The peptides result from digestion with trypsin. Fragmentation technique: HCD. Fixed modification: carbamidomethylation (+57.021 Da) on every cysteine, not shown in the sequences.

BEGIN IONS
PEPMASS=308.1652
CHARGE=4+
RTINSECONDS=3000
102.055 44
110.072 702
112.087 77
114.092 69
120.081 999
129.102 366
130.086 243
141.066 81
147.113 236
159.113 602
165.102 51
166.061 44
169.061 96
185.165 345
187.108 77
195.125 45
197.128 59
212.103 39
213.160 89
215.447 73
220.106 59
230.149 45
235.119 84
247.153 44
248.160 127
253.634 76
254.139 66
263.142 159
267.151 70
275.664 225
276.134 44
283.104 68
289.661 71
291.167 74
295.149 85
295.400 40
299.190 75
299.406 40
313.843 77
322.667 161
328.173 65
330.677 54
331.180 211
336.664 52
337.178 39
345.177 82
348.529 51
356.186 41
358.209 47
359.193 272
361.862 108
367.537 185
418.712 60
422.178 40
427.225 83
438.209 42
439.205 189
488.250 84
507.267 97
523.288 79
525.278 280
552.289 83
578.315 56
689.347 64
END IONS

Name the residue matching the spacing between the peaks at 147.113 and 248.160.
Taking the difference yields 101.047, in agreement with threonine (T), residue mass 101.048.

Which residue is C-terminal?
The residue is lysine (K).

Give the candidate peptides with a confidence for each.
EGNRIHFQTK - 0.99

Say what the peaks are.
a1 = 102.055, imm H = 110.072, imm R-17 = 112.087, imm F = 120.081, y1-18 = 129.102, y1-17 = 130.086, y1 = 147.113, b2-18 = 169.061, b4-18^2+ = 220.106, y2-18 = 230.149, y2 = 248.160, y4-17^2+ = 253.634, internal FQ = 276.134, b3-18 = 283.104, internal GNR = 328.173, y5^2+ = 330.677, b6-18^2+ = 345.177, y8^3+ = 348.529, y3-18 = 358.209, y3-17 = 359.193, y9^3+ = 367.537, b7-18^2+ = 418.712, b4-18 = 439.205, y4 = 523.288, b5-18 = 552.289, b6-18 = 689.347

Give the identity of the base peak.
Assignment for m/z 120.081: imm F, i.e. the immonium ion of phenylalanine.

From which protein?
Peroxisomal multifunctional enzyme type 2 (HSD17B4, P51659), residues 580 to 589.